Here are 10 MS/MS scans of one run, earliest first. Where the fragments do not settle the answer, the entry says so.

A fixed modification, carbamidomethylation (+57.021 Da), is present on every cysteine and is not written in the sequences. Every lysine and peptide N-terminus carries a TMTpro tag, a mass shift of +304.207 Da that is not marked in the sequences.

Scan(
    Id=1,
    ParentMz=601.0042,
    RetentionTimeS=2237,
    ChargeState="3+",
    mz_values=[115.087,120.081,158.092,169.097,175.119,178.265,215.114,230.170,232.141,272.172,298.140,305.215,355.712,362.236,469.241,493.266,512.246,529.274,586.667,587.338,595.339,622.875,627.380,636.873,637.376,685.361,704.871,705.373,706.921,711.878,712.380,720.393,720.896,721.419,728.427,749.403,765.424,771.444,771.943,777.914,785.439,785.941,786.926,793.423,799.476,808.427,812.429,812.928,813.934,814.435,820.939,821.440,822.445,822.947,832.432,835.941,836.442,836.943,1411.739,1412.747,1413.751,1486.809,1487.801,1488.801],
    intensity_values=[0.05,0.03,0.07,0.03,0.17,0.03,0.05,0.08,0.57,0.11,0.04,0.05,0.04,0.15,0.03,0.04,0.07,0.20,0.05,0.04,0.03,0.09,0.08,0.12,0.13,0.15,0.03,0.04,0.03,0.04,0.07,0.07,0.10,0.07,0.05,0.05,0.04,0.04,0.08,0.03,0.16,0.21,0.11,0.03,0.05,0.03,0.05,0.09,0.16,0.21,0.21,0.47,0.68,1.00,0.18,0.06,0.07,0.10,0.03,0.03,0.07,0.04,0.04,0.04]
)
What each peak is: y(1) = 175.119, y(2) = 232.141, y(5) = 529.274, y(7) = 685.361, y(8) = 832.432, y(14)^2+ = 720.393, b(1) = 362.236, b(4) = 627.380, b(5) = 728.427, b(9)^2+ = 587.338, b(10)^2+ = 636.873, b(13)^2+ = 785.439, y(1)-NH3 = 158.092, y(2)-NH3 = 215.114, y(5)-NH3 = 512.246, y(9)-NH3^2+ = 493.266, y(14)-NH3^2+ = 711.878, PAE internal = 298.140, imm(F) = 120.081, whole tag = 305.215, b(10)^2+ 13C = 637.376, y(14)-NH3^2+ 13C = 712.380, y(14)^2+ 13C = 720.896, b(13)^2+ 13C = 785.941
Call: GPPATAR[Methyl]FGVPAEGR
How sure: fairly confident, 90%
Modifications: methylation on R7 | Protein's organism: Mus musculus

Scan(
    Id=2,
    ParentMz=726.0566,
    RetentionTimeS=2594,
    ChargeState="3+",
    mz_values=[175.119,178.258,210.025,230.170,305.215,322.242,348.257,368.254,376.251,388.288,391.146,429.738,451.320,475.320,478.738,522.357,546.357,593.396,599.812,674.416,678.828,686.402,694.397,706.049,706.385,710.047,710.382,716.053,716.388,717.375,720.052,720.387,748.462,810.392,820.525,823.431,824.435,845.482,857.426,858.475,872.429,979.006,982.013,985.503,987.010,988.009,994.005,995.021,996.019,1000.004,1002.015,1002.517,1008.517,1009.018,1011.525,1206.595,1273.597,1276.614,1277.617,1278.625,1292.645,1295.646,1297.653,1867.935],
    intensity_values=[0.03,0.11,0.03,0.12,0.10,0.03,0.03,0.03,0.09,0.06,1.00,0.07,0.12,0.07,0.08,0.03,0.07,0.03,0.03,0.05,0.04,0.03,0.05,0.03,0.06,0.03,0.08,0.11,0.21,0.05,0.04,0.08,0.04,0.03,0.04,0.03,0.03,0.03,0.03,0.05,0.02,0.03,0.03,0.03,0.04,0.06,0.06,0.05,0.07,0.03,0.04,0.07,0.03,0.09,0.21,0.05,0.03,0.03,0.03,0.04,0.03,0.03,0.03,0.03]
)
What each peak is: y(1) = 451.320, y(2) = 522.357, y(3) = 593.396, y(5) = 820.525, b(1) = 376.251, b(2) = 475.320, b(3) = 546.357, b(4) = 674.416, b(6) = 845.482, y(6)-NH3^2+ = 478.738, a(1) = 348.257, p-H2O^3+ = 720.052, p-NH3^3+ = 720.387, whole tag = 305.215
Call: AVAQGNLSSADVQAAK plus a calcium ion in place of two protons (+37.947 Da), site not determined
How sure: fairly confident, 90%
Protein's organism: Mus musculus

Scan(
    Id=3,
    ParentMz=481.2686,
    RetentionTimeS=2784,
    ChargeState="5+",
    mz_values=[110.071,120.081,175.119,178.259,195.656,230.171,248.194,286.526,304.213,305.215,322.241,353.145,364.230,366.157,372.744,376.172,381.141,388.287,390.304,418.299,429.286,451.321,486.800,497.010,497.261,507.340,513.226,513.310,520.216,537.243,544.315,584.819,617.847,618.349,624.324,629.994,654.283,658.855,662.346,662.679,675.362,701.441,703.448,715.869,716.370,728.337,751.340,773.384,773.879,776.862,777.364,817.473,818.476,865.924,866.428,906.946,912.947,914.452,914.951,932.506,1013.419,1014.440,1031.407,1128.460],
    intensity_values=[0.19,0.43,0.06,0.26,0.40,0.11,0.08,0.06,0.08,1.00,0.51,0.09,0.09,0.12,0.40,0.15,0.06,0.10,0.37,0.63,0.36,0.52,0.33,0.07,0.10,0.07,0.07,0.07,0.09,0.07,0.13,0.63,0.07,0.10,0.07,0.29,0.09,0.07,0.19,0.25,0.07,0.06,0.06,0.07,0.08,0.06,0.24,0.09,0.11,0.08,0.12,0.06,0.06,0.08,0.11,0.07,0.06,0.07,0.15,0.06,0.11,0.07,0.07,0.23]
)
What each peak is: y(1) = 451.321, y(2)^2+ = 304.213, y(3)^2+ = 372.744, y(4)^2+ = 429.286, y(4)^3+ = 286.526, y(5)^2+ = 486.800, y(6)^2+ = 544.315, y(7)^2+ = 617.847, y(8)^2+ = 675.362, y(13)^3+ = 629.994, y(14)^3+ = 662.346, b(1) = 418.299, b(8)^2+ = 584.819, b(10)^2+ = 715.869, b(11)^2+ = 773.384, y(3)-NH3^2+ = 364.230, a(1) = 390.304, PD[Dehydrated]GE internal = 381.141, PD[Dehydrated]GER internal = 537.243, imm(H) = 110.071, imm(F) = 120.081, whole tag = 305.215, y(7)^2+ 13C = 618.349, y(14)^3+ 13C = 662.679, b(10)^2+ 13C = 716.370
Call: IPD[Dehydrated]GERVDFDDIHRK
How sure: tentative, 45%
Other contenders: IPDGE[Dehydrated]RVDFDDIHRK - doubtful, 30%; IPDGERVD[Dehydrated]FDDIHRK - doubtful, 5%
Protein's organism: Mus musculus

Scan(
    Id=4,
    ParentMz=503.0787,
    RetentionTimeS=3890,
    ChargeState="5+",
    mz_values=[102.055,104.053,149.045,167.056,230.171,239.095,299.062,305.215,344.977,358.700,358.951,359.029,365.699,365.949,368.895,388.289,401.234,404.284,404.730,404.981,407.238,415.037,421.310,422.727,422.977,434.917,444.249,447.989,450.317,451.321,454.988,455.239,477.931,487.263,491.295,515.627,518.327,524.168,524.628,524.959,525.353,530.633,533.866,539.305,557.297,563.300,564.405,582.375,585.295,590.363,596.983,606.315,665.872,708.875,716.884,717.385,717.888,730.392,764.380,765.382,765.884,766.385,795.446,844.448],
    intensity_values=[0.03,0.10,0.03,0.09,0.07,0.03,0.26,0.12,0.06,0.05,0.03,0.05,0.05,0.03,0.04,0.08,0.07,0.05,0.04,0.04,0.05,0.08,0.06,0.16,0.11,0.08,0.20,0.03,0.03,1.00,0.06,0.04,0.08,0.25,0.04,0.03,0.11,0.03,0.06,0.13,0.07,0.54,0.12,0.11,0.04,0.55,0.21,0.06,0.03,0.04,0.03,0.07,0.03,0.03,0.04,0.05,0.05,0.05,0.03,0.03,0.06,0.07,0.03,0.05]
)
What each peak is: y(1) = 451.321, y(2) = 564.405, b(1) = 404.284, b(2) = 518.327, b(4)^2+ = 525.353, b(5)^2+ = 582.375, b(6)^2+ = 665.872, b(7)^2+ = 730.392, b(9)^2+ = 844.448, NE[Cation:Ca]EI internal = 524.168, imm(E) = 102.055, imm(M) = 104.053, whole tag = 305.215
Call: VNVKNEEIDEMIK with a calcium ion in place of two protons (+37.947 Da); the site is not settled
How sure: fairly confident, 90%
Protein's organism: Mus musculus

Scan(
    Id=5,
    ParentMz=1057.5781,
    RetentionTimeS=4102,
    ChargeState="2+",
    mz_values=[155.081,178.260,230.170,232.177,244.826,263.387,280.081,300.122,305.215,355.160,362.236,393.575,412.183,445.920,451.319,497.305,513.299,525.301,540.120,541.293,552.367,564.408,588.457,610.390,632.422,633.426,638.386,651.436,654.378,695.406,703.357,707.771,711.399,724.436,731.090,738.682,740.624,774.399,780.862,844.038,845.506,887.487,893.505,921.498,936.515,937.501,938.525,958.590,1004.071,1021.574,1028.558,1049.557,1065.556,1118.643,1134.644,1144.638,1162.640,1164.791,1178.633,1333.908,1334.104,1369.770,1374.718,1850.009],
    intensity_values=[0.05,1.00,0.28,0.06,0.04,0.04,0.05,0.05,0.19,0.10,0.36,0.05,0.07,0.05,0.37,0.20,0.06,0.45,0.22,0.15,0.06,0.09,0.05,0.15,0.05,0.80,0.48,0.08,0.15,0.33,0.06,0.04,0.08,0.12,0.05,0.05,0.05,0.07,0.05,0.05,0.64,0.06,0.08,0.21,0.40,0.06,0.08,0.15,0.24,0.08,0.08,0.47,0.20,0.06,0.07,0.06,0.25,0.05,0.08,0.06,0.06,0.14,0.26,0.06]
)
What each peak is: y(1) = 451.319, y(2) = 564.408, y(3) = 724.436, y(5) = 936.515, b(1) = 362.236, b(2) = 525.301, b(3) = 638.386, b(4) = 695.406, b(6) = 937.501, b(7) = 1065.556, b(8) = 1178.633, a(2) = 497.305, a(3) = 610.390, GP[Oxidation]E internal = 300.122, whole tag = 305.215
Call: GYLGP[Oxidation]EQLPDCLK
How sure: tentative, 60%
Other contenders: GYLGPEQLP[Oxidation]DCLK - doubtful, 5%

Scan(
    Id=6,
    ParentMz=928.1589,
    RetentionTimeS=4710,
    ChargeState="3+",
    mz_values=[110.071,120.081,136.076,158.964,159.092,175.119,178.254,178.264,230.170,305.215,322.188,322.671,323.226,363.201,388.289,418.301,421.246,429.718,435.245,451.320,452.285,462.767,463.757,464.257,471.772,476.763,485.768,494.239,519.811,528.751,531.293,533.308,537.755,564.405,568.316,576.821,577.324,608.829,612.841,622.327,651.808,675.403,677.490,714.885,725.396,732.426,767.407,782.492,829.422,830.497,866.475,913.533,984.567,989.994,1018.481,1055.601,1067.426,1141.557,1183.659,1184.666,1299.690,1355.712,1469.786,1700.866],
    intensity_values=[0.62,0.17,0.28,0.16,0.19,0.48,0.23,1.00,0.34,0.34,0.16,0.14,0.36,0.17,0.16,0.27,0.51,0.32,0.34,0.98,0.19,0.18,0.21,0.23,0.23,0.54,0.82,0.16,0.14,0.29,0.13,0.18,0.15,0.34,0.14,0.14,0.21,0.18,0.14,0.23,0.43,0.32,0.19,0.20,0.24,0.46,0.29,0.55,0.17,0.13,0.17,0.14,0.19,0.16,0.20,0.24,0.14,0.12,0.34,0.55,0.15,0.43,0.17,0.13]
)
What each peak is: y(1) = 175.119, y(7) = 782.492, y(8) = 984.567, y(9) = 1055.601, y(11) = 1183.659, y(13) = 1355.712, b(3) = 675.403, b(4) = 732.426, b(5)^2+ = 435.245, b(6)^2+ = 485.768, b(8)^2+ = 622.327, b(6)-H2O^2+ = 476.763, b(7)-H2O^2+ = 533.308, imm(H) = 110.071, imm(W) = 159.092, whole tag = 305.215
Call: QIEGHTICALGDGAAW[Oxidation]PVQGLIR
How sure: leaning, 75%

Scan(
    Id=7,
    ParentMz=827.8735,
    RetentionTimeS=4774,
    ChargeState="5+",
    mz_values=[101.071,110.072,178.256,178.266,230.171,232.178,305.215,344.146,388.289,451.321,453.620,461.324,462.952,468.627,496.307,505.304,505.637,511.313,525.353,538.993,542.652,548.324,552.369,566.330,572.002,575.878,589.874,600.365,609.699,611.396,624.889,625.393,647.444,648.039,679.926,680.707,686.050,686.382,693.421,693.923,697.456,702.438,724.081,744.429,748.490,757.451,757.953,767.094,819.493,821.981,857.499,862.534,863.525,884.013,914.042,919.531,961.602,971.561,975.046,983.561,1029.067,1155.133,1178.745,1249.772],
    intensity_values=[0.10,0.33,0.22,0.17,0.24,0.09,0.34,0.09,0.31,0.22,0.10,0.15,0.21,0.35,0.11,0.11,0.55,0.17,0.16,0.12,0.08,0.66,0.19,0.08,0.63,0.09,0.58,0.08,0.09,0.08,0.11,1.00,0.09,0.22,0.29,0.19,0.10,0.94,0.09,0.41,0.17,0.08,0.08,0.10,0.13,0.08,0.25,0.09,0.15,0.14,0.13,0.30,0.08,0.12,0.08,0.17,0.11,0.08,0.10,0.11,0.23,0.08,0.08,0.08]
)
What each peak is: y(1) = 451.321, y(2) = 552.369, y(4) = 748.490, y(5) = 862.534, y(6) = 961.602, y(7)^2+ = 697.456, y(9)^2+ = 819.493, y(10)^2+ = 884.013, y(11)^2+ = 919.531, y(12)^2+ = 983.561, y(15)^2+ = 1155.133, b(3)^2+ = 461.324, b(4)^2+ = 525.353, b(5) = 1178.745, b(5)^2+ = 589.874, b(6) = 1249.772, b(6)^2+ = 625.393, b(7)^2+ = 693.923, b(7)^3+ = 462.952, b(8)^2+ = 757.953, b(8)^3+ = 505.637, b(9)^2+ = 821.981, b(9)^3+ = 548.324, b(10)^2+ = 857.499, b(10)^3+ = 572.002, b(11)^2+ = 914.042, b(11)^3+ = 609.699, b(12)^2+ = 971.561, b(12)^3+ = 648.039, b(13)^2+ = 1029.067, b(13)^3+ = 686.382, b(14)^3+ = 724.081, y(3)-H2O = 647.444, y(12)-NH3^2+ = 975.046, LDD internal = 344.146, imm(Q) = 101.071, imm(H) = 110.072, whole tag = 305.215
Call: KALQEAHQQALDDLQAEEDKVNT[Dehydrated]LTK
How sure: leaning, 70%
Other contenders: KALQEAHQQALDDLQAEEDKVNTLT[Dehydrated]K - doubtful, 5%

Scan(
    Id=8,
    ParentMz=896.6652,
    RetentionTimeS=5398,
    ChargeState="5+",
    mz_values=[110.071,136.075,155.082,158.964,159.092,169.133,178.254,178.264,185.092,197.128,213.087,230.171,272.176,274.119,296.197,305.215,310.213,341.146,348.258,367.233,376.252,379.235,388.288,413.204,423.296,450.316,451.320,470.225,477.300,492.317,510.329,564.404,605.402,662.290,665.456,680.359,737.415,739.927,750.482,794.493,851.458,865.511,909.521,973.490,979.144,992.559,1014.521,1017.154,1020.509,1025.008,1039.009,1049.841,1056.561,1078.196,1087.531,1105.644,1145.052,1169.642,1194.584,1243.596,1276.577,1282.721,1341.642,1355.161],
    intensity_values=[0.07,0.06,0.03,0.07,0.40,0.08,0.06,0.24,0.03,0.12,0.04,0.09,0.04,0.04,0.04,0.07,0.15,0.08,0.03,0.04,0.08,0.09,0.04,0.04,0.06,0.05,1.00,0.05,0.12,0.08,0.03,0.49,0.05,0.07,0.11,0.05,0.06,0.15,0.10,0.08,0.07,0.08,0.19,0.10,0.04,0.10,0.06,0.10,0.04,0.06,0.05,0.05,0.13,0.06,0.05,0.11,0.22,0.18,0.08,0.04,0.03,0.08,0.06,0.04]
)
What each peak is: y(1) = 451.320, y(2) = 564.404, y(3) = 750.482, y(4) = 865.511, b(1) = 376.252, b(2) = 477.300, b(4) = 737.415, b(5) = 851.458, b(6) = 1014.521, b(20)^2+ = 1243.596, b(24)^3+ = 979.144, b(26)^3+ = 1049.841, b(27)^3+ = 1087.531, y(3)-NH3^2+ = 367.233, a(1) = 348.258, GP internal = 155.082, PV-CO internal = 169.133, PS internal = 185.092, PV internal = 197.128, PD internal = 213.087, VPV internal = 296.197, PQD internal = 341.146, PSLD internal = 413.204, PSHPQD internal = 662.290, imm(H) = 110.071, imm(Y) = 136.075, imm(W) = 159.092, whole tag = 305.215
Call: ATPYNYPVPVRDDGN[Ammonia-loss]MPDVPSHPQDPLGPSLDWLK
How sure: doubtful, 25%
Other contenders: ATPYNYPVPVRDDGNMPDVPSHPQ[Ammonia-loss]DPLGPSLDWLK - doubtful, 5%

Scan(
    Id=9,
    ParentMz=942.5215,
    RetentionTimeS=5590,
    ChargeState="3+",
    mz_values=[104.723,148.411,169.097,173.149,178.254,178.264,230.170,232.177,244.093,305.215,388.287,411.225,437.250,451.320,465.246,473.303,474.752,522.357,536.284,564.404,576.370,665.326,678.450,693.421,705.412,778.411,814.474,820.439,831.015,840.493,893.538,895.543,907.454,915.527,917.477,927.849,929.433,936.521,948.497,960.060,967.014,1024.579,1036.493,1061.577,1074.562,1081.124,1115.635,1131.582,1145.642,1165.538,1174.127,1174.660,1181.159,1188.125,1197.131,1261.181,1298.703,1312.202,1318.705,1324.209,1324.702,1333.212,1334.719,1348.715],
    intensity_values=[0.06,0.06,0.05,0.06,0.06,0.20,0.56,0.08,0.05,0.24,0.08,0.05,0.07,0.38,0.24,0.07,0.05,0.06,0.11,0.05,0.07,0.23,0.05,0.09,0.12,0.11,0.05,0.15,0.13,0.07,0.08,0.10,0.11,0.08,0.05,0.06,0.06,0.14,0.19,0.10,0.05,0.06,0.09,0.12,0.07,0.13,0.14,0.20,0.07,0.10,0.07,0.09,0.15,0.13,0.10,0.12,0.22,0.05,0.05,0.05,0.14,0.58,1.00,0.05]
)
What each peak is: none
Call: unknown

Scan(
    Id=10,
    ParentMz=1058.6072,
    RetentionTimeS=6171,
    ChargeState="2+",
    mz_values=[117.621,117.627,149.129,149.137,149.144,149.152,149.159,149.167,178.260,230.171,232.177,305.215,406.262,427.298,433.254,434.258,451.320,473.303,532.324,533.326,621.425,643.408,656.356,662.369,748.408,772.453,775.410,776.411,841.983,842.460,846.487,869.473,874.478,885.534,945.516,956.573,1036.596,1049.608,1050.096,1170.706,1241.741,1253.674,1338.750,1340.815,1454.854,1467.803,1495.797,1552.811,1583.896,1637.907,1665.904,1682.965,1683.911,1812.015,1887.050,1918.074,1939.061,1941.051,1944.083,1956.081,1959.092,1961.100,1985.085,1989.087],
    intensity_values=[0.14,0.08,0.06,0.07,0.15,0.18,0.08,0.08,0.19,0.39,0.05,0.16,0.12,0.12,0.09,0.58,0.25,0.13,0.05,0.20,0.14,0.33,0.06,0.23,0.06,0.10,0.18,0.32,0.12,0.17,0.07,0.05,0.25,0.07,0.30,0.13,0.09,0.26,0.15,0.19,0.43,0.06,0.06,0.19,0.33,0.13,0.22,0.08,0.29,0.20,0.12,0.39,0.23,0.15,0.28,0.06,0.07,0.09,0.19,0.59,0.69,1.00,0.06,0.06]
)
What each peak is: y(1) = 451.320, y(3) = 621.425, y(4) = 772.453, y(5) = 885.534, y(6) = 956.573, y(8) = 1170.706, y(9) = 1241.741, y(10) = 1340.815, y(11) = 1454.854, y(12) = 1583.896, y(13) = 1682.965, y(13)^2+ = 841.983, b(1) = 434.258, b(2) = 533.326, b(3) = 662.369, b(4) = 776.411, b(11) = 1495.797, b(12) = 1552.811, b(13) = 1665.904, a(1) = 406.262, a(11) = 1467.803, a(13) = 1637.907, p-H2O^2+ = 1049.608, p-NH3^2+ = 1050.096, whole tag = 305.215
Call: EVENVAITALEGLK, carrying a sodium ion in place of a proton (+21.982 Da) at an undetermined site
How sure: fairly confident, 90%
Protein's organism: Mus musculus

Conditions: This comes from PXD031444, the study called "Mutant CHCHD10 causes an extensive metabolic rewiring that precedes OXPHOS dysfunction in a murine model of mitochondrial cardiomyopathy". Sample origin: Mus musculus. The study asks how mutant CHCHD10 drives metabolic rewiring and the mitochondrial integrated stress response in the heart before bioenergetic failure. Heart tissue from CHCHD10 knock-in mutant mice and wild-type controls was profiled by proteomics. Recorded for this sample: material: heart. Proteins were proteolysed with trypsin. The peptide ions were fragmented by HCD; the mass spectrometer was Orbitrap Fusion Lumos.